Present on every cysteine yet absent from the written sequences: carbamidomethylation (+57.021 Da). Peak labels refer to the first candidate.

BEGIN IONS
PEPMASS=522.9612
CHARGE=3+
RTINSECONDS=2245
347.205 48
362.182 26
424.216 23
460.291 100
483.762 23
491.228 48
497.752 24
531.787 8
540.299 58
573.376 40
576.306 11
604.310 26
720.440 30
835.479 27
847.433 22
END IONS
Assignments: y(3) at 347.205, b(3) at 362.182, b(7)^2+ at 424.216, y(4) at 460.291, b(4) at 491.228, b(8)^2+ at 497.752, y(5) at 573.376, b(5) at 604.310, y(6) at 720.440, y(7) at 835.479, b(7) at 847.433
Proposed peptide: (-17.03)-QIHEIKDFLLTAR
Estimated probability: 0.99
PTMs: cyclisation to pyroglutamate on the N-terminus | Calculated mass: 1565.8566 Da | Error: +3.3 ppm | Matched intensity: 81% | Cleavages seen: 8 of 12 | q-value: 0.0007 | Precursor neutral mass: 1565.862 Da | Residues whose order the peaks leave open: Q1-H3, T11-R13

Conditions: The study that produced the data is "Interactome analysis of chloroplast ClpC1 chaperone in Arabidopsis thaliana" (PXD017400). Organism: Arabidopsis thaliana. Enzyme: trypsin. The mass spectrometer was Q Exactive.